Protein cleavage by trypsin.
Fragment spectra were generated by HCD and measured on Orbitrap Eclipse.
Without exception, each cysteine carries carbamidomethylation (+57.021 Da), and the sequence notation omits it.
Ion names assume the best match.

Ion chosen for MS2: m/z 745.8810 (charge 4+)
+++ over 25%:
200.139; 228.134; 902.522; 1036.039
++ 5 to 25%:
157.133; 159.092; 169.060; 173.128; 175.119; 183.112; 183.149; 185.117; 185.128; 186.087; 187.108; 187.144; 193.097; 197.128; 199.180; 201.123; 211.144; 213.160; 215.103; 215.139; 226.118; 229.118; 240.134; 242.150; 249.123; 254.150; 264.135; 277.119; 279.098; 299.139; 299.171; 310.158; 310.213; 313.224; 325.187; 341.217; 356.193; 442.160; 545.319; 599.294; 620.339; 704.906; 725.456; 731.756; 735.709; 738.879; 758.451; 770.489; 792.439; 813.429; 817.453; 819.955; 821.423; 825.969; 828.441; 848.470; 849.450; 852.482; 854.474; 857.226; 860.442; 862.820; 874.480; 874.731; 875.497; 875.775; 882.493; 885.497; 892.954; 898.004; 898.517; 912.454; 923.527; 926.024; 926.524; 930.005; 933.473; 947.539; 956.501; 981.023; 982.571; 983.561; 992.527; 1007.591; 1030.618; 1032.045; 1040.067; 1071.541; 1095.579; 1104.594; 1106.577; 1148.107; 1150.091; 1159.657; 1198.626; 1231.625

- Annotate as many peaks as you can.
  {"175.119": "y1", "545.319": "y4", "902.522": "y7", "1030.618": "y8", "1159.657": "y9", "849.450": "y13++", "892.954": "y14++", "992.527": "y16++", "1036.039": "y17++", "1150.091": "y19++", "1231.625": "y20++", "821.423": "y20+++", "875.775": "y21+++", "228.134": "b2", "356.193": "b3", "912.454": "b22+++", "885.497": "y7-NH3", "200.139": "a2", "442.160": "int(YYD)", "159.092": "imm W"}

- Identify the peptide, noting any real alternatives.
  {"NLQYYDISAKSNYNFEKPFLWLAR": "99%"}

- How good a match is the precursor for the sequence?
  The theoretical value, m/z 745.8803, yields a relative error of +1.0 ppm.

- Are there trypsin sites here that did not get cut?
  1, after K10.

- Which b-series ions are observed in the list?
  b2, b3 and b22.